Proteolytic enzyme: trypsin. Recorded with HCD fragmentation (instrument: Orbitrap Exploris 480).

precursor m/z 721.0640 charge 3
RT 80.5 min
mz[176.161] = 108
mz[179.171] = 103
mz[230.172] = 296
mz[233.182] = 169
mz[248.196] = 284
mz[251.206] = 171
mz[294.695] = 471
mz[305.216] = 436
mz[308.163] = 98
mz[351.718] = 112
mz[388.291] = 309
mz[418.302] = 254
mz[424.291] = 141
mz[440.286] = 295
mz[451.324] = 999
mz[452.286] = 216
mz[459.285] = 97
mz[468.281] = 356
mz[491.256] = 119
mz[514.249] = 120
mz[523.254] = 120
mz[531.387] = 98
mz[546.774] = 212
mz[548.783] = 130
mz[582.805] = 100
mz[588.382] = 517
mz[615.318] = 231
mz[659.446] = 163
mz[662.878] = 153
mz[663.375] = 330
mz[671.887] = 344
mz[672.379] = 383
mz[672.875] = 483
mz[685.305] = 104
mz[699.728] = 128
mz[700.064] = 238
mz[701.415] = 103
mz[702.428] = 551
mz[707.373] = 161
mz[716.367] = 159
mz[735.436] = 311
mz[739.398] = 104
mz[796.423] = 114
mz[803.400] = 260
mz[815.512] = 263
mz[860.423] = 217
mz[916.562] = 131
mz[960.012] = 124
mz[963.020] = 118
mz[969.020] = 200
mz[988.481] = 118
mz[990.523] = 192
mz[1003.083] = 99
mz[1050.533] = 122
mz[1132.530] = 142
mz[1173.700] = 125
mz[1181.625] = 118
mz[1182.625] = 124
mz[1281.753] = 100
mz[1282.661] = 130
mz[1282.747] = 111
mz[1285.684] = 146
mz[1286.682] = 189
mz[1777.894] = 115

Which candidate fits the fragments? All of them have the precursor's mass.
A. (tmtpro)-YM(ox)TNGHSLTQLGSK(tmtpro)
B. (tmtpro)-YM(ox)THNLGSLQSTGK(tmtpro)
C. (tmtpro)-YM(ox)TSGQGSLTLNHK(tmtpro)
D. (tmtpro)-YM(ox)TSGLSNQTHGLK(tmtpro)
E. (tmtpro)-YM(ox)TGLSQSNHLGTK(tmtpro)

Choose C, (tmtpro)-YM(ox)TSGQGSLTLNHK(tmtpro).

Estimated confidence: secure, 99%
Interpreted peaks: 294.70 is y2^2+; 305.22 is intact tag; 351.72 is y3^2+; 440.29 is a1; 451.32 is y1; 468.28 is b1; 588.38 is y2; 615.32 is b2; 699.73 is p-CH4SO^3+; 700.06 is p-CH4SO^3+ M+1; 702.43 is y3; 716.37 is b3; 739.40 is b4-CH4SO; 796.42 is b5-CH4SO; 803.40 is b4; 815.51 is y4; 860.42 is b5; 916.56 is y5; 988.48 is b6; 1132.53 is b8; 1173.70 is y8; 1181.63 is b9-CH4SO; 1182.63 is b9-CH4SO M+1; 1282.66 is b10-CH4SO